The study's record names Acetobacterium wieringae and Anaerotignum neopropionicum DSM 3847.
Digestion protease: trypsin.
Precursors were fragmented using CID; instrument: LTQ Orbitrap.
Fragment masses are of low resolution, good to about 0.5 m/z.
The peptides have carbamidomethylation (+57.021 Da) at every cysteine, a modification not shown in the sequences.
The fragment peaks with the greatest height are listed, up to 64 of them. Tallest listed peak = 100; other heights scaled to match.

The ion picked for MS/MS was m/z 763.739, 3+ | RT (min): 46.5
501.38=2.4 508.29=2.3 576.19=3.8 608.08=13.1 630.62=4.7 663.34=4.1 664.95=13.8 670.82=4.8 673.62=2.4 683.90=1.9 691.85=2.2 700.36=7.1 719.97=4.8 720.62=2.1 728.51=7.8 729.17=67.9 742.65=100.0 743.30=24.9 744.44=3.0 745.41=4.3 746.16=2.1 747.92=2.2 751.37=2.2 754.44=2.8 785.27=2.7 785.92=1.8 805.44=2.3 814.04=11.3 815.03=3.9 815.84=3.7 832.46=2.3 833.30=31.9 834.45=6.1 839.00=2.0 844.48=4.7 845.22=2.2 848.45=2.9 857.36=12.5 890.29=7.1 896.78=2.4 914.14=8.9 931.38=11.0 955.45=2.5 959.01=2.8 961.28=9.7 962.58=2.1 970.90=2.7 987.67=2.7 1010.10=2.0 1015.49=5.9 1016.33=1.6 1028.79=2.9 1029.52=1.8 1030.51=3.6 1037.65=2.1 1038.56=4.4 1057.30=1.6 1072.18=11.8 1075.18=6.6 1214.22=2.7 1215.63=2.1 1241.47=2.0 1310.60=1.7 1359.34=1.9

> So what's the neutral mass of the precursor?
2288.195 Da, i.e. (m/z − 1.00728) × 3.

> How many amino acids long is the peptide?
A total of 23 residues.

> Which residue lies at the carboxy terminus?
It is lysine (K).

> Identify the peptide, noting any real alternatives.
AYDILSGIGANPSVSDVEAGLIK (very high)

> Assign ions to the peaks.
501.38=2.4 [y(5)] 508.29=2.3 [unknown] 576.19=3.8 [b(5)] 608.08=13.1 [y(12) 2+] 630.62=4.7 [unknown] 663.34=4.1 [b(6)] 664.95=13.8 [y(13) 2+] 670.82=4.8 [unknown] 673.62=2.4 [unknown] 683.90=1.9 [unknown] 691.85=2.2 [unknown] 700.36=7.1 [y(14) 2+] 719.97=4.8 [unknown] 720.62=2.1 [unknown] 728.51=7.8 [unknown] 729.17=67.9 [y(7)] 742.65=100.0 [unknown] 743.30=24.9 [unknown] 744.44=3.0 [unknown] 745.41=4.3 [unknown] 746.16=2.1 [unknown] 747.92=2.2 [unknown] 751.37=2.2 [unknown] 754.44=2.8 [unknown] 785.27=2.7 [y(16) 2+] 785.92=1.8 [unknown] 805.44=2.3 [unknown] 814.04=11.3 [y(17) 2+] 815.03=3.9 [unknown] 815.84=3.7 [unknown] 832.46=2.3 [unknown] 833.30=31.9 [b(8)] 834.45=6.1 [b(8) M+1] 839.00=2.0 [unknown] 844.48=4.7 [y(8)] 845.22=2.2 [unknown] 848.45=2.9 [unknown] 857.36=12.5 [y(18) 2+] 890.29=7.1 [b(9)] 896.78=2.4 [unknown] 914.14=8.9 [y(19) 2+] 931.38=11.0 [y(9)] 955.45=2.5 [unknown] 959.01=2.8 [b(20) 2+] 961.28=9.7 [b(10)] 962.58=2.1 [unknown] 970.90=2.7 [unknown] 987.67=2.7 [unknown] 1010.10=2.0 [unknown] 1015.49=5.9 [b(21) 2+] 1016.33=1.6 [unknown] 1028.79=2.9 [unknown] 1029.52=1.8 [unknown] 1030.51=3.6 [y(10)] 1037.65=2.1 [unknown] 1038.56=4.4 [unknown] 1057.30=1.6 [unknown] 1072.18=11.8 [b(22) 2+] 1075.18=6.6 [unknown] 1214.22=2.7 [unknown] 1215.63=2.1 [unknown] 1241.47=2.0 [unknown] 1310.60=1.7 [unknown] 1359.34=1.9 [unknown]

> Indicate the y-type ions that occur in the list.
y5, y7, y8, y9, y10, y12, y13, y14, y16, y17, y18 and y19.